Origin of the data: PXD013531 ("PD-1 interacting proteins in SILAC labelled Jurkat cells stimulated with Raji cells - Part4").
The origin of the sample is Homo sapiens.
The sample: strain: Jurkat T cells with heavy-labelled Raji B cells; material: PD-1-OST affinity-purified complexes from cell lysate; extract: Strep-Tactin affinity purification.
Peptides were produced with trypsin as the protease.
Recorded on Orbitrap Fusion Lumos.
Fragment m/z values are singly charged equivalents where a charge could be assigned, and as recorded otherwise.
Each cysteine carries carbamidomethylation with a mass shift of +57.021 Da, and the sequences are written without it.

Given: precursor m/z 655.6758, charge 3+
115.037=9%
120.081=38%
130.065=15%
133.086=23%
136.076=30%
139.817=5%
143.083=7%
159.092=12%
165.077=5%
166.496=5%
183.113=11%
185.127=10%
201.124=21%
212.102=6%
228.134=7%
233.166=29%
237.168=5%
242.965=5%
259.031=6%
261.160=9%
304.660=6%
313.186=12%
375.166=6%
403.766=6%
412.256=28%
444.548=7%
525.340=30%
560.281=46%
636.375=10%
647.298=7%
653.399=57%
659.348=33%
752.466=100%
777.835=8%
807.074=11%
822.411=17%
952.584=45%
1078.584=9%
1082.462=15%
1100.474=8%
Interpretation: EVFFM(+15.99)NTQSIVQLVQR(+10.01) (near certain)
Explained intensity: 53%; Cleavages seen: 8 of 15; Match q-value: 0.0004; Protein: Acetyl-CoA carboxylase 1 (ACACA, Q13085); Residues: 959-974; Order not fixed by the main ion series: E1-Q8
Matched peaks:
115.037=9% unassigned
120.081=38% imm(F)
130.065=15% unassigned
133.086=23% unassigned
136.076=30% unassigned
139.817=5% unassigned
143.083=7% unassigned
159.092=12% unassigned
165.077=5% unassigned
166.496=5% unassigned
183.113=11% unassigned
185.127=10% y1
201.124=21% a2
212.102=6% unassigned
228.134=7% internal VQ
233.166=29% unassigned
237.168=5% unassigned
242.965=5% unassigned
259.031=6% unassigned
261.160=9% unassigned
304.660=6% unassigned
313.186=12% y2
375.166=6% unassigned
403.766=6% unassigned
412.256=28% y3
444.548=7% unassigned
525.340=30% y4
560.281=46% unassigned
636.375=10% y5-NH3
647.298=7% unassigned
653.399=57% y5
659.348=33% unassigned
752.466=100% y6
777.835=8% unassigned
807.074=11% unassigned
822.411=17% unassigned
952.584=45% y8
1078.584=9% unassigned
1082.462=15% b9-H2O
1100.474=8% b9